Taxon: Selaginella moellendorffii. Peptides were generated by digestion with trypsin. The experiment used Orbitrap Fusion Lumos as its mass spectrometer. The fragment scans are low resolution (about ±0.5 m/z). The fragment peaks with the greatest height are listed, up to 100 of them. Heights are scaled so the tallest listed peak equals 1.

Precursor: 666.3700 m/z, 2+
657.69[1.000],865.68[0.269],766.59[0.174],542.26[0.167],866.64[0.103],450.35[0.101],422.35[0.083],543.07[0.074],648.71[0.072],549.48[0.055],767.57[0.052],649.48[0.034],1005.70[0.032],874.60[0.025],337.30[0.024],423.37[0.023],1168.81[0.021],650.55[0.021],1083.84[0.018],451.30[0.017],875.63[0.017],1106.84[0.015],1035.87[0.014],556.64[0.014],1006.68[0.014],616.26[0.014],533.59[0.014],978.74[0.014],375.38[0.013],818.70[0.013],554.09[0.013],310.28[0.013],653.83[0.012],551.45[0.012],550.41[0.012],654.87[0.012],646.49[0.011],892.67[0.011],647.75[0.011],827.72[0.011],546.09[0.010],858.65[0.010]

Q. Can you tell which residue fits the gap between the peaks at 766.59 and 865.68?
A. For a gap of 99.09, the match is valine (V), with residue mass 99.07.

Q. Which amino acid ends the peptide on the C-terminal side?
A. K, that is, lysine.

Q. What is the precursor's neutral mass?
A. 1330.725 Da [(m/z − 1.00728) × 2].

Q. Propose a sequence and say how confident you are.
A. {"QPAGIVTNQLYK": "confident, 99%"}

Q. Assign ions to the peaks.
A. y6 = 766.59 | y7 +V = 865.68 | b4-17 = 337.30 | b5-17 = 450.35 | b6-17 = 549.48 | b10-17 = 1005.70 | b11-17 = 1168.81 | prec-18^2+ = 657.69 | b5-17 isotope = 451.30 | b6-17 isotope = 550.41 | y6 isotope = 767.57 | y7 isotope = 866.64 | b10-17 isotope = 1006.68

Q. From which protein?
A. assimilatory sulfite reductase (ferredoxin) (SELMODRAFT_96060, D8RKE3), residues 65 to 76; the same sequence is also encoded elsewhere (other genes: 1).

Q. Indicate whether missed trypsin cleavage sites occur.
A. None were missed.

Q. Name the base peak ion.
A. The identity of the m/z 657.69 peak is prec-18^2+: the whole peptide after loss of water.